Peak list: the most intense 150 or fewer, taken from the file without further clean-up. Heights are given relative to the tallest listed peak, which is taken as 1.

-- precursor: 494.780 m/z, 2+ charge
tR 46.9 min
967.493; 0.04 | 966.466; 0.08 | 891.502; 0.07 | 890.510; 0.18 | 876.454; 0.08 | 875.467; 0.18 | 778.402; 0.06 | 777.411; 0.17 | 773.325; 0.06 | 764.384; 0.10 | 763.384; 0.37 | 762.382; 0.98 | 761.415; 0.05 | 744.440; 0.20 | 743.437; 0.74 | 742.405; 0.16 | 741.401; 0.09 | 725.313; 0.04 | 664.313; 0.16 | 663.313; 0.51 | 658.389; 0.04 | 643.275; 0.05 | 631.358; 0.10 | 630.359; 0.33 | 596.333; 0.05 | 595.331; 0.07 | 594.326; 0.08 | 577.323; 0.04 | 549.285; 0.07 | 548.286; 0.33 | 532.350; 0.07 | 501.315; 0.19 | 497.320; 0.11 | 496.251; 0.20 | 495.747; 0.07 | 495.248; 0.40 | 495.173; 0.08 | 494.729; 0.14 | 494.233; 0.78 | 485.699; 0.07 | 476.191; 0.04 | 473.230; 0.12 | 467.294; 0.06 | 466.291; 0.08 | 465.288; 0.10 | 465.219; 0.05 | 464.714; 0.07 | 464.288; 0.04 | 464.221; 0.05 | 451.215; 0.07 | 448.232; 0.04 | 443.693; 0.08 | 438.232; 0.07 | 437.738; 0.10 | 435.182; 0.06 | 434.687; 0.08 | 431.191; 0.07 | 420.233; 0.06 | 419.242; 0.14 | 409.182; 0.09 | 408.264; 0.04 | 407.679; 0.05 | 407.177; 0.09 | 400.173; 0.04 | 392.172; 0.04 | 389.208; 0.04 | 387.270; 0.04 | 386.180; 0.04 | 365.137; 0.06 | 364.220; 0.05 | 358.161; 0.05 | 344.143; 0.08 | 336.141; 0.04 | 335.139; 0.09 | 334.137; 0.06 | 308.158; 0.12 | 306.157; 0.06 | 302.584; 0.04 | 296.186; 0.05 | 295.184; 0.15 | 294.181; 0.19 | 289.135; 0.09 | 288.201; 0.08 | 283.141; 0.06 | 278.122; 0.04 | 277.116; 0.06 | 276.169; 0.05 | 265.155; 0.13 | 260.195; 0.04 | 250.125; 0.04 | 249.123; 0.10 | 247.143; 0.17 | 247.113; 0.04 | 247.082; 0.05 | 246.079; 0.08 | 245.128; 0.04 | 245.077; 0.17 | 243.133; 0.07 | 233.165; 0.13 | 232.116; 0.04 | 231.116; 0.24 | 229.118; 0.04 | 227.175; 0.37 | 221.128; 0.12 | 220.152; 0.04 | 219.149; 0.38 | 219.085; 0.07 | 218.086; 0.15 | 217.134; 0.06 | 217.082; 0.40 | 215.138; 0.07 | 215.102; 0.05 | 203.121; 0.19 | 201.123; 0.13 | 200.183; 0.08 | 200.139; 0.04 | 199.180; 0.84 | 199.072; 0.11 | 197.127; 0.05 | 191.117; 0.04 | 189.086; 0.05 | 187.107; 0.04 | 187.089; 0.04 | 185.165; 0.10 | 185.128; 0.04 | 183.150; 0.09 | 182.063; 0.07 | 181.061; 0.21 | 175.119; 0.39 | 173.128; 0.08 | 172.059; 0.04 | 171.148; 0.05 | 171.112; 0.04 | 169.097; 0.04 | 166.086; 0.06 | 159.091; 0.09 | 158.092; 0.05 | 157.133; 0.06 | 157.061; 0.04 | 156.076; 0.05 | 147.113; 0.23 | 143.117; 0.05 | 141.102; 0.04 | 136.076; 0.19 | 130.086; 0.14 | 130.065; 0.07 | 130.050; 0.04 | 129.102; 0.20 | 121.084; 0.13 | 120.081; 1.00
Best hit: LLVDEIMR, near certain, 99%
Mods: none | Elemental formula: C43H77N11O13S | Calculated mass: 987.5423 Da | Bond coverage: 7 of 7 | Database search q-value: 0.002 | Observed mass: 987.545 Da
Fragment annotation: 158.092 -> y1-NH3, 175.119 -> y1, 199.180 -> a2, 200.183 -> a2 iso1, 227.175 -> b2, 289.135 -> y2-NH3, 306.157 -> y2, 344.143 -> internal VDE, 358.161 -> internal DEI, 419.242 -> y3, 438.232 -> y7^2+, 548.286 -> y4, 549.285 -> y4 iso1, 663.313 -> y5, 664.313 -> y5 iso1, 762.382 -> y6, 763.384 -> y6 iso1, 764.384 -> y6 iso2, 875.467 -> y7

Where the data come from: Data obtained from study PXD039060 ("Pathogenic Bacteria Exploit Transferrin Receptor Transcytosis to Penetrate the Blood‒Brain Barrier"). The biological source of the sample is Homo sapiens. Conditions of this sample: strain: HBMEC (human brain microvascular endothelial cells). The sample was digested using trypsin. The peptide ions were fragmented by HCD; the mass spectrometer was Q Exactive HF.